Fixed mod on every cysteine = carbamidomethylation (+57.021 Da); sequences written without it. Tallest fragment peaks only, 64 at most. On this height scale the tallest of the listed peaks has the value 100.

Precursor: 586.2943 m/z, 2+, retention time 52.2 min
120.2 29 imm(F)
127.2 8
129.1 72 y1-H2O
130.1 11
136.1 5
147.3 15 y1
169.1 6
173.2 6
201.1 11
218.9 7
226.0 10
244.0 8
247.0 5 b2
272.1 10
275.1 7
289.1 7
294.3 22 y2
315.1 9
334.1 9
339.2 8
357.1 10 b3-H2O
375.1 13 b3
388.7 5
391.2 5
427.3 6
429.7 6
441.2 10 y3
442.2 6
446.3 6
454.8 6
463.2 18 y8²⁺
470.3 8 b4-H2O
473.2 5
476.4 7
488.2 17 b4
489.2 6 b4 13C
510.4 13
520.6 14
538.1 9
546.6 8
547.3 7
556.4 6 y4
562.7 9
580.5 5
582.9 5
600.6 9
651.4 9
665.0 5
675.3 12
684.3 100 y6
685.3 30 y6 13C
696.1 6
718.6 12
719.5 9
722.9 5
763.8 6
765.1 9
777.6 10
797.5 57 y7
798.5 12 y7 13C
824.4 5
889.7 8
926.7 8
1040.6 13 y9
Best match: MDKIGADFFK - very high
Modified residues: none; Formula: C54H82N12O15S; Matched intensity: 55%; Protein: Elongation factor G (fusA, A9W4P8); Taxon: Methylorubrum extorquens; Measured neutral mass: 1170.574 Da

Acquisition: organism=Methylorubrum extorquens PA1. Sample details: strain: PA1; material: bacterial cells. Digestion enzyme: trypsin. Peptides were fragmented with HCD and the spectra were recorded on Orbitrap Fusion. Expect fragment mass errors of up to 0.5 m/z.